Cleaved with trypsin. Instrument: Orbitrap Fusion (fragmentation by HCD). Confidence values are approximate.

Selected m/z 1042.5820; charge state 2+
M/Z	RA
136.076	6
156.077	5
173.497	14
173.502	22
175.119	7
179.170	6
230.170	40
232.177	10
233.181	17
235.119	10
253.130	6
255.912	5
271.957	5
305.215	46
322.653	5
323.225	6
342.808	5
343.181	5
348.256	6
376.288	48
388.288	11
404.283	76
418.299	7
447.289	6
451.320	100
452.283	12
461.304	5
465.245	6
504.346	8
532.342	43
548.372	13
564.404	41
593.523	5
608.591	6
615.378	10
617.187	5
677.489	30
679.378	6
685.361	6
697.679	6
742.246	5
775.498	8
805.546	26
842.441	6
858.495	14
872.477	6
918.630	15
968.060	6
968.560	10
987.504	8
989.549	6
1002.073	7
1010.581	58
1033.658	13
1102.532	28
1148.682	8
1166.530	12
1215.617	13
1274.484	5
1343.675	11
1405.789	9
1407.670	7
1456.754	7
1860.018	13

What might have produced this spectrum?
#1 [TMTpro]-VQM[Oxidation]QEDDIQLLK[TMTpro] | 99%

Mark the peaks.
451.32 = y1; 404.28 = b1; 1010.58 = precursor-CH4SO(2+); 376.29 = a1; 305.22 = tag ion; 532.34 = b2; 564.40 = y2; 677.49 = y3; 1102.53 = b7-CH4SO; 805.55 = y4; 918.63 = y5; 1215.62 = b8-CH4SO; 1033.66 = y6; 1166.53 = b7; 1343.68 = b9-CH4SO; 615.38 = b3-CH4SO; 1405.79 = y9; 1148.68 = y7; 504.35 = a2; 987.50 = b6-CH4SO; 1407.67 = b9; 1456.75 = b10-CH4SO; 872.48 = b5-CH4SO; 679.38 = b3

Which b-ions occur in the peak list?
b1, b2, b3, b7 and b9.